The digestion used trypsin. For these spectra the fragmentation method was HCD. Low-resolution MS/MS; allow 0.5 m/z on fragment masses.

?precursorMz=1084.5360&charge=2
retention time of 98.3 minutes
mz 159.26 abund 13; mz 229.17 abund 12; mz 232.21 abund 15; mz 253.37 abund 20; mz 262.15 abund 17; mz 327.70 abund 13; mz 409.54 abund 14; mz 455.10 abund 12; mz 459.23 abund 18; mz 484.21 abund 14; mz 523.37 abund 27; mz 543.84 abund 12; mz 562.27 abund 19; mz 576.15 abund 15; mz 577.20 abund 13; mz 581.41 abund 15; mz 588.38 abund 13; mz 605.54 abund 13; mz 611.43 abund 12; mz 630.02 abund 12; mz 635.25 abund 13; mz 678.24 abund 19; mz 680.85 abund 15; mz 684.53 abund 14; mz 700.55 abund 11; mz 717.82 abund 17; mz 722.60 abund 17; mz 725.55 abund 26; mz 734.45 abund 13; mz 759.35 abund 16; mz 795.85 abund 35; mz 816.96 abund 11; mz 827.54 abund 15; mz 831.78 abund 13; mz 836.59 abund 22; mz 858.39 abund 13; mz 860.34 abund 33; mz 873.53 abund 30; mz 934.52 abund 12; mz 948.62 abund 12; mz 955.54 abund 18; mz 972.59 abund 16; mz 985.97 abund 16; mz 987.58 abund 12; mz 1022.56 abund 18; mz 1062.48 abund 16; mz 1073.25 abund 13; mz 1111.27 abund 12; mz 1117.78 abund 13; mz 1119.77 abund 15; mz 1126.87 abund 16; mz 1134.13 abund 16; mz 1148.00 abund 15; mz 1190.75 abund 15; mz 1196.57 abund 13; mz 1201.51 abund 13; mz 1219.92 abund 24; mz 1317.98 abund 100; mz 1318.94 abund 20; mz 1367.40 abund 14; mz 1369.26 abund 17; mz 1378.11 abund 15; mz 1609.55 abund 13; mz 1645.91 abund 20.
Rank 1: YGNTSAGTVPLALYEAVNDGR [very likely]
Molecular formula: C94H146N26O33; Calculated mass: 2167.0546 Da; Precursor error: +1.3 ppm; Explained intensity: 19%; Bond coverage: 4 of 20; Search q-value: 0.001; Measured neutral mass: 2167.057 Da
Ions assigned:
ion	m/z
y2+	232.21
y12+	1317.98
y16+	1645.91
b5+	523.37
b10+	948.62
b8-H2O+	734.45
y12+ isotope	1318.94